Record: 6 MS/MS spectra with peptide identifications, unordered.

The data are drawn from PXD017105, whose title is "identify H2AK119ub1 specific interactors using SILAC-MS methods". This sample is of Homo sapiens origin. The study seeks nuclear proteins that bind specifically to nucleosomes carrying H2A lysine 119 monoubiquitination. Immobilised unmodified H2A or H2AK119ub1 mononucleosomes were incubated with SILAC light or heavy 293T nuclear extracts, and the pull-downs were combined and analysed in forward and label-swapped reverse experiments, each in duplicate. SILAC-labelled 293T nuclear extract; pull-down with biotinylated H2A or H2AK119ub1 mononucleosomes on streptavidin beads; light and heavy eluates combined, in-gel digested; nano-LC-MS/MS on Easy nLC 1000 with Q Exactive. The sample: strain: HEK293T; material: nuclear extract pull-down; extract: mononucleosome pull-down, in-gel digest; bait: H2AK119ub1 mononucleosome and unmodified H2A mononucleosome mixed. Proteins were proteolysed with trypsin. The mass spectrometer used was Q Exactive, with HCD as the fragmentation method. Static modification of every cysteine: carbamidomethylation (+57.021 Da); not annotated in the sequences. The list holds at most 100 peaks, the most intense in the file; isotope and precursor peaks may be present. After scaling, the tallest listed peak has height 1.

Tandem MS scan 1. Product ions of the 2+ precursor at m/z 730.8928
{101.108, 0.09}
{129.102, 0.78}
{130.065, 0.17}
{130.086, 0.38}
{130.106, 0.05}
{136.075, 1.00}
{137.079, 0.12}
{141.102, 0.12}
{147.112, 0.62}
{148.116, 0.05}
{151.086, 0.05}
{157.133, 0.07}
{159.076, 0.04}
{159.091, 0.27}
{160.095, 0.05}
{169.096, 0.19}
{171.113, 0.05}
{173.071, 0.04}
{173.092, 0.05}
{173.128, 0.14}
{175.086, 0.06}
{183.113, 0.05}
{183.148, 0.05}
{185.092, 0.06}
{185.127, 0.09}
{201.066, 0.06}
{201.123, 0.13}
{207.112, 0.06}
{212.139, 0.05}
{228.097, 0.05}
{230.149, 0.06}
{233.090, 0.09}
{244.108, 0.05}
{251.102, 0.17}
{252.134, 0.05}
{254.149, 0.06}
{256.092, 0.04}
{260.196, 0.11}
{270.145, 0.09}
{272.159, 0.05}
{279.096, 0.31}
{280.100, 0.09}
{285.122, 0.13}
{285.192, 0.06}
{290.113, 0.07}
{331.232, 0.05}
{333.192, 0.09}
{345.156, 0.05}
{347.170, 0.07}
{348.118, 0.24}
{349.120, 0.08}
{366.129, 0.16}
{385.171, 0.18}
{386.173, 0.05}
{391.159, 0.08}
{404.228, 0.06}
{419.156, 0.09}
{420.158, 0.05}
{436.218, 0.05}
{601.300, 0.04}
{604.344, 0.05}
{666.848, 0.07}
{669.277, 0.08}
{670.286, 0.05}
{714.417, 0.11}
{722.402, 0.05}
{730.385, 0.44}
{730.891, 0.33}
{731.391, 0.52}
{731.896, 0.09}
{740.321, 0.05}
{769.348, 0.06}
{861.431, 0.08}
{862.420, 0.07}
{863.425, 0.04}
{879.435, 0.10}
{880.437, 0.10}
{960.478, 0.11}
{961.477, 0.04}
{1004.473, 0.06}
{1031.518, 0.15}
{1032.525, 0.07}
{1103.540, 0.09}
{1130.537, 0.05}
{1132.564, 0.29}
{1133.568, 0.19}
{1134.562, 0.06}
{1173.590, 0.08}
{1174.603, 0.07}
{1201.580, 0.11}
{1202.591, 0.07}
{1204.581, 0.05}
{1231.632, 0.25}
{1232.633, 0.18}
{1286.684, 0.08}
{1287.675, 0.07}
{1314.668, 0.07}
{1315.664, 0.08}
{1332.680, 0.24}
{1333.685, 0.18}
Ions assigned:
ion	m/z
Imm-Y	136.075
y1-H2O	129.102
y1	147.112
precursor^2+ M+1	731.391
y1-NH3	130.086
precursor^2+	730.891
y10	1132.564
y11	1231.632
y12	1332.680
y10 M+1	1133.568
y11 M+1	1232.633
y12 M+1	1333.685
y9	1031.518
Imm-Y M+1	137.079
y2	260.196
b11	1201.580
y8	960.478
precursor^2+ M+2	731.896
a1	101.108
b12 M+1	1315.664
a11	1173.590
b12	1314.668
y9 M+1	1032.525
b11 M+1	1202.591
a11 M+1	1174.603
y12^2+	666.848
b2	230.149
y10 M+2	1134.562
b7	769.348
int. VTA-H2O	254.149
int. VTA	272.159
y3	331.232
y1-H2O M+1	130.106
b2-H2O	212.139
y1 M+1	148.116
b11^2+	601.300
y8 M+1	961.477
Peptide candidates:
1. KTVTAMDVVYALK + a sodium ion in place of a proton (+21.982 Da) (site open) (fairly high, 90%)

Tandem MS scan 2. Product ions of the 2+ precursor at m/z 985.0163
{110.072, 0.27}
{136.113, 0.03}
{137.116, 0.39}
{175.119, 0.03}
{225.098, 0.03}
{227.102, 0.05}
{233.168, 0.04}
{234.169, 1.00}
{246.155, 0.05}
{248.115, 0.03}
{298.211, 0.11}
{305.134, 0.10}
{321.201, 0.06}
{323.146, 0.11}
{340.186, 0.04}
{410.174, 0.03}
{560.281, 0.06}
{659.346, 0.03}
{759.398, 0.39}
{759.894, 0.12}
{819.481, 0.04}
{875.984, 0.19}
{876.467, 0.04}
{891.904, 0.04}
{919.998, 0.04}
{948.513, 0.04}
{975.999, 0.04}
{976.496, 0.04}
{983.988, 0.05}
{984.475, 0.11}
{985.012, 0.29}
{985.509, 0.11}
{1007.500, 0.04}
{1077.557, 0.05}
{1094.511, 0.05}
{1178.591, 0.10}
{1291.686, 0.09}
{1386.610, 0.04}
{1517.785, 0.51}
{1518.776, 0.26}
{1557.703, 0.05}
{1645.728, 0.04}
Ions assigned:
ion	m/z
y12	1517.785
y12^2+	759.398
precursor^2+	985.012
y12 M+1	1518.776
y14^2+	875.984
y12^2+ M+1	759.894
precursor^2+ M+1	985.509
y2	298.211
y9	1178.591
y10	1291.686
int. SPK[Label:13C(6)15N(2)]	321.201
y8	1077.557
y7	948.513
precursor-H2O^2+	975.999
int. PEL	340.186
precursor-H2O^2+ M+1	976.496
y6	819.481
Peptide candidates:
1. MSPK[Label:13C(6)15N(2)]PELTEEQK[Label:13C(6)15N(2)]QEIR[Label:13C(6)15N(4)] (high, 99%)
Intensity explained: 47%
Stretches of unproven order: M1-S2, P3-K4, P5-E6, Q11-E14, I15-R16

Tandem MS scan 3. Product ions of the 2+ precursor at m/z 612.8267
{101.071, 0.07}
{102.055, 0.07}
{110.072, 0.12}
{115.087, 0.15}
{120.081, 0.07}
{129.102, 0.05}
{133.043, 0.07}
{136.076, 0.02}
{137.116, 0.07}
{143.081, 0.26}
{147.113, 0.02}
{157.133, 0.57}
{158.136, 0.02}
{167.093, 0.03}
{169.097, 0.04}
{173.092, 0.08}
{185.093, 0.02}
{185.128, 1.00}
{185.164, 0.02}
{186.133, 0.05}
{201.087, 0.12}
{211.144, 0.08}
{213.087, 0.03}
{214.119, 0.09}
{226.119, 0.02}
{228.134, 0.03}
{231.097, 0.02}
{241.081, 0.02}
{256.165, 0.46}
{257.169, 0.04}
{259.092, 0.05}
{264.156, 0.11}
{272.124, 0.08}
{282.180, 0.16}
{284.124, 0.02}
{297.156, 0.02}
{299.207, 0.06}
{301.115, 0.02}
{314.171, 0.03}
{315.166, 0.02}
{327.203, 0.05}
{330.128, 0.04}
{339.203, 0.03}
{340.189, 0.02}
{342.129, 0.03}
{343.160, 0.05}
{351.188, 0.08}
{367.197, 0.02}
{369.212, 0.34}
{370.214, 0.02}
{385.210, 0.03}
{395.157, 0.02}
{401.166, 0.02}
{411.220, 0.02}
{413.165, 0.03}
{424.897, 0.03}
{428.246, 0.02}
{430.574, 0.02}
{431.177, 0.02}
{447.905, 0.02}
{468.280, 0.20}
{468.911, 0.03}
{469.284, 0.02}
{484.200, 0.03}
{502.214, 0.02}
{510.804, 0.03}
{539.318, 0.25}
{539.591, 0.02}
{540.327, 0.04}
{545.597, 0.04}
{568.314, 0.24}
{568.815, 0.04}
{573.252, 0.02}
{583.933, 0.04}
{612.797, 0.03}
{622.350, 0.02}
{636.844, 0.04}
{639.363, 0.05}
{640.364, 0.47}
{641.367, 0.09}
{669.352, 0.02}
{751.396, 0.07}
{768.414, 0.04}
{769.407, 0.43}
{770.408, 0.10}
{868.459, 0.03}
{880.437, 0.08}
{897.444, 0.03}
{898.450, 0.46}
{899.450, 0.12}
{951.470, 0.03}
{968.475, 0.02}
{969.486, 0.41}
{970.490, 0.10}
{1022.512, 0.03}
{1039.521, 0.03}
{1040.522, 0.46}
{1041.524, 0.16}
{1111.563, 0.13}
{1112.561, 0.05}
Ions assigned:
ion	m/z
b2	185.128
a2	157.133
y6	640.364
b3	256.165
y8	898.450
b11	1040.522
y7	769.407
y9	969.486
y3	369.212
int. AA	143.081
y5	539.318
y4	468.280
y2	282.180
b11 M+1	1041.524
int. AA-CO	115.087
y11	1111.563
int. AE	201.087
y8 M+1	899.450
y7 M+1	770.408
y9 M+1	970.490
int. AAA	214.119
y6 M+1	641.367
int. AAE	272.124
y8-H2O	880.437
int. TA	173.092
Imm-E	102.055
y7-H2O	751.396
a4	299.207
b4	327.203
int. EE	259.092
b2 M+1	186.133
int. AAAE	343.160
y11 M+1	1112.561
b3 M+1	257.169
int. AEE	330.128
b11-H2O	1022.512
y7^2+	385.210
y9-H2O	951.470
int. ET-H2O	213.087
y6-H2O	622.350
int. SP	185.093
int. AAEE	401.166
y3 M+1	370.214
int. ET	231.097
int. AEET	431.177
y4 M+1	469.284
a2 M+1	158.136
int. EE-H2O	241.081
Peptide candidates:
1. LAAAEETAVSPR[Label:13C(6)15N(4)] (high, 99%)
Intensity explained: 78%
Stretches of unproven order: none

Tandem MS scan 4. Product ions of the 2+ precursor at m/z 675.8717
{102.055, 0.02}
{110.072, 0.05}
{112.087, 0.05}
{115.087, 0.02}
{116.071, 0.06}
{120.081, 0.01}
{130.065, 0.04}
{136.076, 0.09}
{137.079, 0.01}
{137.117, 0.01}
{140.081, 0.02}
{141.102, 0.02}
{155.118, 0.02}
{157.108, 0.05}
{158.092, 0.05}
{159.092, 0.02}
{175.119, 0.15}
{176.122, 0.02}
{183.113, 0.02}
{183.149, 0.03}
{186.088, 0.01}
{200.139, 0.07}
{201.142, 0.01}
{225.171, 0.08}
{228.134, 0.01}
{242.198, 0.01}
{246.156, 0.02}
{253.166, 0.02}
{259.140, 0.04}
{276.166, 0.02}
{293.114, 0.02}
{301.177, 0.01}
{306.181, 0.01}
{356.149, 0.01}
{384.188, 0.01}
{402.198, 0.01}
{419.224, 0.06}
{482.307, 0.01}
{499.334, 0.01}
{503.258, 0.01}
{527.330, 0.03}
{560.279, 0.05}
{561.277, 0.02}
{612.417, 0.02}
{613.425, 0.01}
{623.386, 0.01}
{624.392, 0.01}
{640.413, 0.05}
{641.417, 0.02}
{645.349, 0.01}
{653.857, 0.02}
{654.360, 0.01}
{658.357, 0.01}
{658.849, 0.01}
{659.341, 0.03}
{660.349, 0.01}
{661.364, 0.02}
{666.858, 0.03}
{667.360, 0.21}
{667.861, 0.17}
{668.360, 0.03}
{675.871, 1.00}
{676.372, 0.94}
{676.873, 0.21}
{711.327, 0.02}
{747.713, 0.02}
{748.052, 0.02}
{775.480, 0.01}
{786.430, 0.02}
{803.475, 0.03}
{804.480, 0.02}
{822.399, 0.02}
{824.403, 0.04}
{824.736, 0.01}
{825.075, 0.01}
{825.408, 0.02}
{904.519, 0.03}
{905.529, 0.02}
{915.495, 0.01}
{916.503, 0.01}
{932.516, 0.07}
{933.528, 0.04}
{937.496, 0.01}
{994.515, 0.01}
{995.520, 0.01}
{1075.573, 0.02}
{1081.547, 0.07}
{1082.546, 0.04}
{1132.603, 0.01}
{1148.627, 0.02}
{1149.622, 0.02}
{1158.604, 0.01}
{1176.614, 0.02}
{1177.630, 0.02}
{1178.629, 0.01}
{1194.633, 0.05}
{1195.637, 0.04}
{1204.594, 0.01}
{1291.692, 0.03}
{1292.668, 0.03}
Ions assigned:
ion	m/z
precursor^2+	675.871
precursor^2+ M+1	676.372
precursor-NH3^2+	667.360
precursor^2+ M+2	676.873
precursor-NH3^2+ M+1	667.861
y1	175.119
Imm-Y	136.076
y9	1081.547
b8	932.516
y3	419.224
Imm-R-NH3	112.087
y1-NH3	158.092
y10	1194.633
y1-H2O	157.108
b6	640.413
y10 M+1	1195.637
y6	824.403
y2-NH3	259.140
y9 M+1	1082.546
precursor-NH3^2+ M+2	668.360
b7	803.475
precursor-H2O^2+	666.858
b5	527.330
a8	904.519
Imm-E	102.055
y5	711.327
b2-NH3	253.166
a6	612.417
b6 M+1	641.417
b9	1075.573
b7 M+1	804.480
b10	1176.614
a10	1148.627
a8 M+1	905.529
y2	276.166
int. YE	293.114
y1 M+1	176.122
y6 M+1	825.408
a10 M+1	1149.622
y8	994.515
a7	775.480
b6-NH3	623.386
a5	499.334
y8 M+1	995.520
b8-NH3	915.495
a2	242.198
y7	937.496
a6 M+1	613.425
b8-NH3 M+1	916.503
Imm-Y M+1	137.079
y3-NH3	402.198
b6-NH3 M+1	624.392
b10-H2O	1158.604
Peptide candidates:
1. RISGLIYEE[Methyl]TR (fairly high, 90%)
Intensity explained: 80%
Stretches of unproven order: none

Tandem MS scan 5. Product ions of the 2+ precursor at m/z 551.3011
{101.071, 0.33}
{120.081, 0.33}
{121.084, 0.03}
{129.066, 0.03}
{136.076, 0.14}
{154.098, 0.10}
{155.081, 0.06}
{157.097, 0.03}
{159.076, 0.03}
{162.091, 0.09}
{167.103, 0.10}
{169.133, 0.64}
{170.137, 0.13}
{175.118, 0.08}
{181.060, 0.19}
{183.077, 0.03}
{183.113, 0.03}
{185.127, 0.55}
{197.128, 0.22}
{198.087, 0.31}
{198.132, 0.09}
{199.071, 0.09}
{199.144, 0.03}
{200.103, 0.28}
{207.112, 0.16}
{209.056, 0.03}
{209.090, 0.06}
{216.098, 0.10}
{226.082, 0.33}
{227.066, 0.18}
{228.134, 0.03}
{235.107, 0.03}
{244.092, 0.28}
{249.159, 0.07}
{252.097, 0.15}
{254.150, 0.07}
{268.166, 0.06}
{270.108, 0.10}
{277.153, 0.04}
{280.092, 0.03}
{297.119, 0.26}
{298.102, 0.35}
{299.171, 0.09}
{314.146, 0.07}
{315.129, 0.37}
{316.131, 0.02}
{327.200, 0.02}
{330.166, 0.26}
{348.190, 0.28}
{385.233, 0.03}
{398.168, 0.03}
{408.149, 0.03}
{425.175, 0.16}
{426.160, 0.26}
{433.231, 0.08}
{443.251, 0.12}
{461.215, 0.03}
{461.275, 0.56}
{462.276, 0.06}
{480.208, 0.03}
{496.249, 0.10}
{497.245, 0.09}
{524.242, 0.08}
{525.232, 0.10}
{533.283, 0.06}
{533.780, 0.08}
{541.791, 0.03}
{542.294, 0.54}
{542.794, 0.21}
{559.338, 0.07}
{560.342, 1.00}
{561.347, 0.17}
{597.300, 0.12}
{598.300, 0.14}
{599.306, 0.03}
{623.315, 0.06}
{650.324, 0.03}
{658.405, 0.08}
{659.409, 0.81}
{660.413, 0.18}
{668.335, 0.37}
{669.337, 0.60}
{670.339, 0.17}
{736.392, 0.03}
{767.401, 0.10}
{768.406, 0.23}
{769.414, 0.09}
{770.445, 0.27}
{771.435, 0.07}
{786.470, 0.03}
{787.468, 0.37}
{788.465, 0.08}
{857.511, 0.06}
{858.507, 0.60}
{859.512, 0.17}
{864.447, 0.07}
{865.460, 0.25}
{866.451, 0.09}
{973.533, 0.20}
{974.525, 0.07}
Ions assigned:
ion	m/z
y4	560.342
y5	659.409
y7	858.507
y3	461.275
y1	185.127
precursor-H2O^2+	542.294
b3	315.129
y6	787.468
b3-NH3	298.102
a1	101.071
b2-H2O	226.082
y2	348.190
int. AQ	200.103
b2	244.092
y6-NH3	770.445
b4-NH3	426.160
b3-H2O	297.119
precursor-H2O^2+ M+1	542.794
y8	973.533
b2-NH3	227.066
y5 M+1	660.413
y7 M+1	859.512
y4 M+1	561.347
b4-H2O	425.175
Imm-Y	136.076
a2	216.098
b5-NH3	525.232
int. AQV	299.171
b5-H2O	524.242
y6 M+1	788.465
int. LY-CO	249.159
y3 M+1	462.276
b6-H2O	623.315
int. LY	277.153
int. QV	228.134
int. VV	199.144
b7-H2O	736.392
b3 M+1	316.131
int. QVV	327.200
Peptide candidates:
1. QDAQVVLYR[Label:13C(6)15N(4)] (high, 99%)
Intensity explained: 58%
Stretches of unproven order: none

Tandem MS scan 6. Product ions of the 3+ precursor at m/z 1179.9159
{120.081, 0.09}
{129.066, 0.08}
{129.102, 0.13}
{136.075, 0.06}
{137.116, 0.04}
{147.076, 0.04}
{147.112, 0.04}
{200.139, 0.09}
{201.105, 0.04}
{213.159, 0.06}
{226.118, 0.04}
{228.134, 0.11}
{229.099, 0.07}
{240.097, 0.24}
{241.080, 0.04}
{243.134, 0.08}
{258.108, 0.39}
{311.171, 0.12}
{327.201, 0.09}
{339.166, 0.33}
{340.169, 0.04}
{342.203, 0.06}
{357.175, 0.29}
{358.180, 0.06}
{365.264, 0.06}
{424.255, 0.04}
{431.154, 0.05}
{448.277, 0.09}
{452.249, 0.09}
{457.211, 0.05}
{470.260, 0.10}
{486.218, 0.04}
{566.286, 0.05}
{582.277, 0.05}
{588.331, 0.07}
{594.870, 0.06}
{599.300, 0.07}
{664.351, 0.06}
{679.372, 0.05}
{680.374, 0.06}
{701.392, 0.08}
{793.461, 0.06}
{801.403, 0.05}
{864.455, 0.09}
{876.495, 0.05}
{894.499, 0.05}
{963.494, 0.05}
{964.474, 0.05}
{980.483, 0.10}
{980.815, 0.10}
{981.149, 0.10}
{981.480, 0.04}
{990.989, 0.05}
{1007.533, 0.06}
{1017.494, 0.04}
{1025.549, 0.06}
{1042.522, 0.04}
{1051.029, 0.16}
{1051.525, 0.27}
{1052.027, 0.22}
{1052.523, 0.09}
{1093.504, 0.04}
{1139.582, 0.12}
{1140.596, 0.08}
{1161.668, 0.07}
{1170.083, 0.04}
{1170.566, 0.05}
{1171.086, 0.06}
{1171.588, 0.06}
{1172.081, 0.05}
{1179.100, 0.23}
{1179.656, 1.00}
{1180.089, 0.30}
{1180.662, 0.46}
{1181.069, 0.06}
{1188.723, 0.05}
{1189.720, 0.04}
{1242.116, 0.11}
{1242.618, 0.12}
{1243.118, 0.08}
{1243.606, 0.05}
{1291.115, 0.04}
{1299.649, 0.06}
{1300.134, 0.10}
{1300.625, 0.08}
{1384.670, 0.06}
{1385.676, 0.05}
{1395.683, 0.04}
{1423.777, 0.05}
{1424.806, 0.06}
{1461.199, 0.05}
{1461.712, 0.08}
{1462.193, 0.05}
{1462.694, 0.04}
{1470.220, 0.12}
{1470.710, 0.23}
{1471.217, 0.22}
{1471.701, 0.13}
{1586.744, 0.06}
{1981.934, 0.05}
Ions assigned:
ion	m/z
b2	258.108
b3-H2O	339.166
b3	357.175
b2-H2O	240.097
y26^2+ M+1	1470.710
y26^2+ M+2	1471.217
y1-H2O	129.102
y26^2+	1470.220
y22^2+ M+1	1242.618
y22^2+	1242.116
b4	470.260
y4	448.277
b4-H2O	452.249
int. KTP	327.201
y26-H2O^2+ M+1	1461.712
y22^2+ M+2	1243.118
b5	599.300
y23^2+	1299.649
Imm-Y	136.075
y6	664.351
int. VLE	342.203
b3 M+1	358.180
y13	1586.744
y11	1384.670
y7	801.403
y8	964.474
int. PMLN[Deamidated]	457.211
y17^2+	990.989
y26-H2O^2+	1461.199
y11 M+1	1385.676
b5-NH3	582.277
b3-H2O M+1	340.169
y9	1093.504
b2-NH3	241.080
y1	147.112
y23-NH3^2+	1291.115
Peptide candidates:
1. EQVLEPMLN[Deamidated]GTDKTPALISDYKEYHTDTTVK (fairly high, 90%)
Intensity explained: 37%
Stretches of unproven order: E1-Q2, P6-L8, G10-T14, P15-I18, S19-D20, Y21-K22, T26-D27, T28-V30